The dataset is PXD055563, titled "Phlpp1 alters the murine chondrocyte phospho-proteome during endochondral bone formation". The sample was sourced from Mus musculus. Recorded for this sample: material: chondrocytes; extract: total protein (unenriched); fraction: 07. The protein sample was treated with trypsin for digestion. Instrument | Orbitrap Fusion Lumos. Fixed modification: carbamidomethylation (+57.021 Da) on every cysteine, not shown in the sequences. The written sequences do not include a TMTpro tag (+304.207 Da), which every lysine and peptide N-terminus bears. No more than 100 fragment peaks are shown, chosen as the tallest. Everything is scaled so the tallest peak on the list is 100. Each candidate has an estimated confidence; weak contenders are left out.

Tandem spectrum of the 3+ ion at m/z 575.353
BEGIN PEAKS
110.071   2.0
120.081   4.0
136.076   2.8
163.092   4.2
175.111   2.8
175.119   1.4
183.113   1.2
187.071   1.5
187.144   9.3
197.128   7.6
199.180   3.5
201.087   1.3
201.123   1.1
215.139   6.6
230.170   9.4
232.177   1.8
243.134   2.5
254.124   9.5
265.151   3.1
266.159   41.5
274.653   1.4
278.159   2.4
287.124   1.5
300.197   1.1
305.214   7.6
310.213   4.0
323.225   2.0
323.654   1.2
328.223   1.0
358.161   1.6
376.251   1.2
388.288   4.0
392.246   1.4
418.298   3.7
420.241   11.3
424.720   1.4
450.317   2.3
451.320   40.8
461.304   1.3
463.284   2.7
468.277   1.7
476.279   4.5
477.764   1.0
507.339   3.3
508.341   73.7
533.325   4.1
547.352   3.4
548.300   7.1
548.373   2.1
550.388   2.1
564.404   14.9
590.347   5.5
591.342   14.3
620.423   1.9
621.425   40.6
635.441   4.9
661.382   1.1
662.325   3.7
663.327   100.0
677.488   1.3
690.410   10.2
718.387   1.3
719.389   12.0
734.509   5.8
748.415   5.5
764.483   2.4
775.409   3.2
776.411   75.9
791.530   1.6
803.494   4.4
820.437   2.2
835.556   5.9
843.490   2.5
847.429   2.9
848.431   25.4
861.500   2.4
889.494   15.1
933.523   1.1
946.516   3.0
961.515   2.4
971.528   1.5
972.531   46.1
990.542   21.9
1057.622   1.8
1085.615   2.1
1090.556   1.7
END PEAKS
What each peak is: internal-IT-CO at 187.144, internal-IT-H2O at 197.128, internal-IT at 215.139, intact tag at 305.214, internal-LIT-H2O at 310.213, internal-LIT at 328.223, a1 at 392.246, b1 at 420.241, y1 at 451.320, y2 at 508.341, b2 at 548.300, y3 at 621.425, b3 at 663.327, y4 at 734.509, a4 at 748.415, b4 at 776.411, y5 at 835.556, a5 at 861.500, b5 at 889.494, b6-H2O at 972.531, b6 at 990.542, b7-H2O at 1085.615
Hits:
#1 DQDLITIIGK, probability 99%
Modifications: only the fixed ones
Calculated mass: 1723.0377 Da
From protein: Vigilin (Hdlbp, Q8VDJ3)
Position in protein: 770-779
Species: Mus musculus
Residues the ladder does not order: none